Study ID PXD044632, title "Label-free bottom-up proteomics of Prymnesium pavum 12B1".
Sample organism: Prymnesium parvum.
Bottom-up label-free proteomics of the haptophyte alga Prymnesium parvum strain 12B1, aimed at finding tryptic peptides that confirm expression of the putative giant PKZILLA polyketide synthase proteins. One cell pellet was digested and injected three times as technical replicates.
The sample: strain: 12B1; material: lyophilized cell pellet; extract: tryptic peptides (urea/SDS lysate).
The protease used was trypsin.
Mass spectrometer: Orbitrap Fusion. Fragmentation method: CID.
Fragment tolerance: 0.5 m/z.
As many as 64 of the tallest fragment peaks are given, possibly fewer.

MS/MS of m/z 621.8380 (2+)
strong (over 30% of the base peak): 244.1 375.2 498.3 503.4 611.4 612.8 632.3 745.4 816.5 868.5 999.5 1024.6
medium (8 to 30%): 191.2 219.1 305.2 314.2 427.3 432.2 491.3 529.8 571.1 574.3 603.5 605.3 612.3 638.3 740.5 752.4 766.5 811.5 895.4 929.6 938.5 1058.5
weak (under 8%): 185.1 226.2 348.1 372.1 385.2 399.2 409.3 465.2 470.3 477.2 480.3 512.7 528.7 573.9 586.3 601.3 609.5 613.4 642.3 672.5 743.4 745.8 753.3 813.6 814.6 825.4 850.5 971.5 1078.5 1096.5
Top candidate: LAELAIEAGMPK (0.99)
Chemical formula: C55H95N13O17S; Calculated mass: 1241.6690 Da; Mass error: -6.0 ppm; Matched intensity: 73%; Bonds covered: 10 of 11; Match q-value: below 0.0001; Neutral mass: 1241.661 Da; Residues the ladder does not order: L1-A2
Fragment annotation: 185.1 is b2 | 226.2 is y2-H2O | 244.1 is y2 | 314.2 is b3 | 375.2 is y3 | 399.2 is a4 | 409.3 is b4-H2O | 427.3 is b4 | 432.2 is y4 | 465.2 is y9^2 | 470.3 is a5 | 480.3 is b5-H2O | 498.3 is b5 | 503.4 is y5 | 529.8 is y10^2 | 611.4 is b6 | 612.3 is b6 M+1 | 612.8 is precursor-H2O^2 | 632.3 is y6 | 740.5 is b7 | 745.4 is y7 | 811.5 is b8 | 816.5 is y8 | 850.5 is b9-H2O | 868.5 is b9 | 929.6 is y9 | 971.5 is a10 | 999.5 is b10 | 1058.5 is y10 | 1096.5 is b11